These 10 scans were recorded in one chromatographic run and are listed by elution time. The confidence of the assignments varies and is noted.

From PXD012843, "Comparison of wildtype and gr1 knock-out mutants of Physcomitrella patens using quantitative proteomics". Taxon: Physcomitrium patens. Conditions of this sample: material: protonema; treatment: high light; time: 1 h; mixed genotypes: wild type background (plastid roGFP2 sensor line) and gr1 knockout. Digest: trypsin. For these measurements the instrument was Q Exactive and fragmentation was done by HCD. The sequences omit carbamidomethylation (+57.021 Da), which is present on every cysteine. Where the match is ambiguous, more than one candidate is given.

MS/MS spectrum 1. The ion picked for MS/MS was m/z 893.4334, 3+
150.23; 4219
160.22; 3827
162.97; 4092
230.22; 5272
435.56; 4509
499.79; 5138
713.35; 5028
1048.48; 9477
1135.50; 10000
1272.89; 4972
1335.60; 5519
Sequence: SN[+0.9840]LVGHTGYVNTVTVSPDGSLCASGGK - speculative, 25%; else SNLVGHTGYVNTVTVSPDGSLCASGGK via the M+1 peak - speculative, 20%; else SNLVGHTGYVN[+0.9840]TVTVSPDGSLCASGGK - speculative, 15%
The 1 Da shift has two readings: isotope or deamidation.
Observed mass: 2677.278 Da
Identified fragments (best match): 1048.48 -> y(11), 1135.50 -> y(12), 1335.60 -> y(14)

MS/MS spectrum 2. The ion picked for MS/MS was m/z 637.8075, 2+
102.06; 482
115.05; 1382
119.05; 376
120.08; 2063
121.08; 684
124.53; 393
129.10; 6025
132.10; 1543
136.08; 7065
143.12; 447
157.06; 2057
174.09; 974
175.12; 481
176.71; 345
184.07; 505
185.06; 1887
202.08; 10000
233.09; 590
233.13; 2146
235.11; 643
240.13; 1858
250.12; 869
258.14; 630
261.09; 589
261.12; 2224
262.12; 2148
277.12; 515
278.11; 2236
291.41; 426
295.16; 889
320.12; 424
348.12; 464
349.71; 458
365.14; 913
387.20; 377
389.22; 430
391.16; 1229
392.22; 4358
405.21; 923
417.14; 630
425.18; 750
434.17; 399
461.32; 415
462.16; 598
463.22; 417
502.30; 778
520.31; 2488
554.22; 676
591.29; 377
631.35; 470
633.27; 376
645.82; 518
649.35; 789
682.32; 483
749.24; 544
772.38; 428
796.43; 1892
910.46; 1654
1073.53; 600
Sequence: SNYNFEKPYL - firm, 99%
Calculated mass: 1273.5979 Da
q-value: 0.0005
Observed mass: 1273.600 Da
Order not shown by the fragments: S1-N2, N4-F5
Identified fragments: 102.06 -> immonium E, 120.08 -> immonium F, 132.10 -> y(1), 136.08 -> immonium Y, 174.09 -> a(2), 184.07 -> b(2)-18, 185.06 -> b(2)-17, 202.08 -> b(2), 233.13 -> internal PY-28, 240.13 -> internal EK-18, 250.12 -> internal NY-28, 258.14 -> internal EK, 261.12 -> internal PY, 262.12 -> internal NF, 277.12 -> internal FE, 278.11 -> internal NY, 295.16 -> y(2), 348.12 -> b(3)-17, 365.14 -> b(3), 391.16 -> internal NFE, 392.22 -> y(3), 405.21 -> internal FEK, 425.18 -> internal YNF, 462.16 -> b(4)-17, 502.30 -> y(4)-18, 520.31 -> y(4), 554.22 -> internal YNFE, 631.35 -> y(5)-18, 649.35 -> y(5), 910.46 -> y(7), 1073.53 -> y(8)

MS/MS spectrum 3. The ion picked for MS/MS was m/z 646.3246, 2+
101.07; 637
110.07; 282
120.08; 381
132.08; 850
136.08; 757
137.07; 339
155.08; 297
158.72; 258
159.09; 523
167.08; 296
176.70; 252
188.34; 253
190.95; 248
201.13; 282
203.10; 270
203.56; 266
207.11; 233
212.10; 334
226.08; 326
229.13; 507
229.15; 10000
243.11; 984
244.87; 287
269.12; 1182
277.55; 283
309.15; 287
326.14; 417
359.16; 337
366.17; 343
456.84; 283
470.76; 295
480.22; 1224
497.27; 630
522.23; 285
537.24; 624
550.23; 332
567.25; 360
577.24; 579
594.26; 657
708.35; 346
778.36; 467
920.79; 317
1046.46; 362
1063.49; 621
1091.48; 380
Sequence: NQGGLGGPGGPGNPL - fair, 80%
Observed mass: 1290.635 Da
Identified fragments: 101.07 -> immonium Q, 155.08 -> internal GP, 212.10 -> internal NP, 226.08 -> b(2)-17, 229.15 -> y(2), 243.11 -> b(2), 269.12 -> internal PGN, 326.14 -> internal GPGN, 366.17 -> internal PGNP, 480.22 -> internal PGGPGN, 497.27 -> y(5), 567.25 -> b(7)-17, 1046.46 -> b(13)-17, 1063.49 -> b(13)

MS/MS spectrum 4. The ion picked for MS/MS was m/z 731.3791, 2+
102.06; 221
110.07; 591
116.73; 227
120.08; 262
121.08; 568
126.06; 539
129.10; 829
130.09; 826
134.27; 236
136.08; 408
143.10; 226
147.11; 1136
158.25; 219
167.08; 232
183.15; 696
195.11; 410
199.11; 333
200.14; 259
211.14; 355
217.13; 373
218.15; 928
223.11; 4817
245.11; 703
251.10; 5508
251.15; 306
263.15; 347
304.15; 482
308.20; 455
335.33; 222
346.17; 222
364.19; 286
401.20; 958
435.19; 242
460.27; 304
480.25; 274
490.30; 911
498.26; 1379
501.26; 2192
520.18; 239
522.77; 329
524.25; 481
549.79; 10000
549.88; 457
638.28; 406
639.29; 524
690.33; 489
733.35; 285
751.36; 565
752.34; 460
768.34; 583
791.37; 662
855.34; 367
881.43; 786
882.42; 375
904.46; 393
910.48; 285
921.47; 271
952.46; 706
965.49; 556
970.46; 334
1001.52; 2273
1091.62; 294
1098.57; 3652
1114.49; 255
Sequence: SYLPPLTDDEIAK - firm, 99%
Calculated mass: 1460.7399 Da
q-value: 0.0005
Protein's organism: Physcomitrium patens
Observed mass: 1460.744 Da
Order not shown by the fragments: S1-Y2, E10-I11
Identified fragments: 102.06 -> immonium E, 129.10 -> y(1)-18, 130.09 -> y(1)-17, 136.08 -> immonium Y, 147.11 -> y(1), 183.15 -> internal LP-28, 195.11 -> internal PP, 200.14 -> y(2)-18, 211.14 -> internal LP, 218.15 -> y(2), 223.11 -> a(2), 251.10 -> b(2), 308.20 -> internal LPP, 346.17 -> b(3)-18, 364.19 -> b(3), 460.27 -> y(4), 501.26 -> y(9)(2+), 549.79 -> y(10)(2+), 690.33 -> y(6), 791.37 -> y(7), 904.46 -> y(8), 1001.52 -> y(9), 1098.57 -> y(10)

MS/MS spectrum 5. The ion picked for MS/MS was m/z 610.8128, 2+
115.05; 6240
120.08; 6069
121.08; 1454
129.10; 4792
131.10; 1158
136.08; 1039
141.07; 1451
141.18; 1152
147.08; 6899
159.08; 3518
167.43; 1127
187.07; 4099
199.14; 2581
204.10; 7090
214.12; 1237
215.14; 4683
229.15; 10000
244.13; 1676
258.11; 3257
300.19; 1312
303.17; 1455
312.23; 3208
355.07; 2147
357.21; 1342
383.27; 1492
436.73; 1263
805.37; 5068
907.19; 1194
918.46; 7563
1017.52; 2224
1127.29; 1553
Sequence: KEDIDGFLVGGA - good, 90%
Calculated mass: 1219.6085 Da
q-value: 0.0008
Observed mass: 1219.611 Da
Order not shown by the fragments: K1-F7, G11-A12
Identified fragments: 120.08 -> immonium F, 147.08 -> y(2), 204.10 -> y(3), 214.12 -> internal VGG, 303.17 -> y(4), 805.37 -> b(7), 918.46 -> b(8), 1017.52 -> b(9)

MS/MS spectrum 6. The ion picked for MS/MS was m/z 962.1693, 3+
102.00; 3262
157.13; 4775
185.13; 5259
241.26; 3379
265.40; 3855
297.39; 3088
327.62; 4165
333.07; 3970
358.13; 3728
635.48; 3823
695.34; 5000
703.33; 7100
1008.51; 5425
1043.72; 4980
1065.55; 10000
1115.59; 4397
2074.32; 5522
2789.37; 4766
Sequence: ALNDQNVLLEGTLLKPNM[+15.9949]VTPGSDAEK via the M+1 peak - tentative, 55%
Observed mass: 2883.486 Da (M+1 peak)
Identified fragments: 157.13 -> a(2), 185.13 -> b(2), 358.13 -> internal NDQ, 695.34 -> y(13)(2+), 703.33 -> y(7), 1008.51 -> y(19)(2+)

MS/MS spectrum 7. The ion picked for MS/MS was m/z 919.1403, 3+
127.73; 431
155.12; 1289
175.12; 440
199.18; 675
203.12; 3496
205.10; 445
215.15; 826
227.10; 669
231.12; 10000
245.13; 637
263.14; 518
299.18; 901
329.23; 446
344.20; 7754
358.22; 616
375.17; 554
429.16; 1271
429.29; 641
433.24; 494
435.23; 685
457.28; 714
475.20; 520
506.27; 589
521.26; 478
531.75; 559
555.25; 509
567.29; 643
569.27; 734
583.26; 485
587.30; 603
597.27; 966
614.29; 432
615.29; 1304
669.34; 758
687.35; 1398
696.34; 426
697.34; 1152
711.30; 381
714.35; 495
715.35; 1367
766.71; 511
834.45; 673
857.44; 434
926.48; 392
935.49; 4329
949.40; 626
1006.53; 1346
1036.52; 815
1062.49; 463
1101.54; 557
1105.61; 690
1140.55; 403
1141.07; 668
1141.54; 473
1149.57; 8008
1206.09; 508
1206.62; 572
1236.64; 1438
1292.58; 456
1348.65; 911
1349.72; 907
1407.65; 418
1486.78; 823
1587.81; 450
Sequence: VMLLPESDPNATHIMVATGTGIAPYR via the M+1 peak - firm, 99%
Calculated mass: 2753.3881 Da
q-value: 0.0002
Protein's organism: Physcomitrium patens
Observed mass: 2754.399 Da (M+1 peak)
Order not shown by the fragments: V1-M2, P5-E6, S7-A11, G19-I22, P24-Y25
Identified fragments: 175.12 -> y(1), 203.12 -> a(2), 227.10 -> internal PE, 231.12 -> b(2), 245.13 -> internal ML, 344.20 -> b(3), 358.22 -> internal MLL, 429.16 -> internal PESD, 429.29 -> a(4), 435.23 -> y(3), 457.28 -> b(4), 506.27 -> y(4), 834.45 -> y(8), 926.48 -> y(18)-18(2+), 935.49 -> y(9), 1006.53 -> y(10), 1036.52 -> y(20)(2+), 1105.61 -> y(11), 1140.55 -> y(22)-18(2+), 1141.07 -> y(22)-17(2+), 1149.57 -> y(22)(2+), 1206.09 -> y(23)(2+), 1236.64 -> y(12), 1349.72 -> y(13), 1486.78 -> y(14), 1587.81 -> y(15)

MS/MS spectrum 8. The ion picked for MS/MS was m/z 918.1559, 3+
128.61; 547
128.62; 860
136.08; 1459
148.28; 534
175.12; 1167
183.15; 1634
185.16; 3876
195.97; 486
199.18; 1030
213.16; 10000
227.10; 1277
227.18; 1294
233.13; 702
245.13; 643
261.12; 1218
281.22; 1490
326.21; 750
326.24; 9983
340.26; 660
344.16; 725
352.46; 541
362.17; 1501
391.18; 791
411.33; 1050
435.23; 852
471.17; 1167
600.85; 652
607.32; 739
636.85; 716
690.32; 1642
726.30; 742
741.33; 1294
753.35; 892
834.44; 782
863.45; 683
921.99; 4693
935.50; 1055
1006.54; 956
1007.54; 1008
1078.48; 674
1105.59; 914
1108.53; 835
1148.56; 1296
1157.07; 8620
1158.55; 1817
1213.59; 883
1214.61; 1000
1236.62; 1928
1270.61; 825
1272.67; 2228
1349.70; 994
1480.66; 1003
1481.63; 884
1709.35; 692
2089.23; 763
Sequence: VLLLPEEDPSATHIMVATGTGIAPYR via the M+1 peak - firm, 99%
Calculated mass: 2750.4313 Da
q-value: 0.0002
Protein's organism: Physcomitrium patens
Observed mass: 2751.446 Da (M+1 peak)
Order not shown by the fragments: V1-L2, E6-D8, S10-H13, V16-A17, G19-A23, P24-Y25
Identified fragments: 136.08 -> immonium Y, 175.12 -> y(1), 185.16 -> a(2), 199.18 -> internal LL-28, 213.16 -> b(2), 227.10 -> internal PE, 227.18 -> internal LL, 233.13 -> internal PY-28, 245.13 -> y(4)-17(2+), 261.12 -> internal PY, 326.24 -> b(3), 340.26 -> internal LLL, 435.23 -> y(3), 471.17 -> internal PEED, 834.44 -> y(8), 921.99 -> y(18)(2+), 935.50 -> y(9), 1006.54 -> b(9), 1007.54 -> b(9) M+1, 1105.59 -> y(11), 1108.53 -> y(21)(2+), 1148.56 -> y(22)-17(2+), 1157.07 -> y(22)(2+), 1213.59 -> y(23)(2+), 1236.62 -> y(12), 1349.70 -> y(13)

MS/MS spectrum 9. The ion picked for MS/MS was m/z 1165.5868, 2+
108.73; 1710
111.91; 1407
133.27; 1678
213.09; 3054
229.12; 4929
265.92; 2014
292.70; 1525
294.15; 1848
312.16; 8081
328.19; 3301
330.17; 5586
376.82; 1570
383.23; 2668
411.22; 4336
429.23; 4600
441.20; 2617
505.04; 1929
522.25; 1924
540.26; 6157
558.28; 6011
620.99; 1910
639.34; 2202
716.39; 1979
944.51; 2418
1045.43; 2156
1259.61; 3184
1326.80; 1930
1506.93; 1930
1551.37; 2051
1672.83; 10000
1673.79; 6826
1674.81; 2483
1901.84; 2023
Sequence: ETVVEVPNTTWEDIGGLENVK via the M+1 peak - good, 90%
Calculated mass: 2328.1485 Da
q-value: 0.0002
Observed mass: 2329.159 Da (M+1 peak)
Order not shown by the fragments: E1-V3, P7-T10, W11-E12, D13-I14, G15-K21
Identified fragments: 213.09 -> b(2)-18, 229.12 -> internal VE, 312.16 -> b(3)-18, 328.19 -> internal VVE, 330.17 -> b(3), 411.22 -> b(4)-18, 429.23 -> b(4), 540.26 -> b(5)-18, 558.28 -> b(5), 639.34 -> b(6)-18, 716.39 -> y(7), 944.51 -> y(9), 1259.61 -> y(11), 1672.83 -> y(15)

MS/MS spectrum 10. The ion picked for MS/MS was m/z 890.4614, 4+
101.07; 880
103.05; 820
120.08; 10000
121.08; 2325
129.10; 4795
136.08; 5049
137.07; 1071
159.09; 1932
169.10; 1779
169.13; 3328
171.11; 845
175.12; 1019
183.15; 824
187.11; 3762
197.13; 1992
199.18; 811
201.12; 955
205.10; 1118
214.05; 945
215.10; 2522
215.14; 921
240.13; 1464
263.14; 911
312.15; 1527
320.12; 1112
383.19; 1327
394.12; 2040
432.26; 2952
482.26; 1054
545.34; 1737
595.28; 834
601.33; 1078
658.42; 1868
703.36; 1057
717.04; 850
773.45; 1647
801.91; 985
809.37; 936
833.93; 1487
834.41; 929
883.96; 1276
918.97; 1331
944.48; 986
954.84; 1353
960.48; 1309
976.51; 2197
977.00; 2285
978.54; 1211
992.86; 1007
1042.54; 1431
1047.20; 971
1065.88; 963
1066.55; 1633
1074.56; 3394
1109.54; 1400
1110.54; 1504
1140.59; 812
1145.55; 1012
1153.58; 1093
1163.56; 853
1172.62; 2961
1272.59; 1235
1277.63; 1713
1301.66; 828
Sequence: VDFGYNLFEKPVPVDAVFNKDEM[+15.9949]IDIIGVTR via the M+2 peak - firm, 98%
Calculated mass: 3555.7960 Da
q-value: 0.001
Protein's organism: Physcomitrium patens
Observed mass: 3557.816 Da (M+2 peak)
Order not shown by the fragments: V1-D2, G4-L7, F8-K10, P11-V12, P13-V14, A16-V17, F18-N19, D21-I24, G28-T30
Identified fragments: 120.08 -> immonium F, 136.08 -> immonium Y, 169.13 -> internal PV-28, 171.11 -> internal AV, 175.12 -> y(1), 187.11 -> a(2), 197.13 -> internal PV, 201.12 -> internal VT, 205.10 -> internal FG, 215.10 -> b(2), 312.15 -> internal PVD, 320.12 -> internal DFG, 383.19 -> internal PVDA, 432.26 -> y(4), 482.26 -> internal PVDAV, 545.34 -> y(5), 658.42 -> y(6), 703.36 -> y(12)(2+), 773.45 -> y(7), 809.37 -> b(7), 833.93 -> y(14)(2+), 918.97 -> y(16)(2+), 976.51 -> y(17)(2+), 1042.54 -> b(27)(3+), 1065.88 -> y(28)(3+), 1074.56 -> y(19)(2+), 1140.59 -> b(20)(2+), 1172.62 -> y(21)(2+), 1277.63 -> y(11)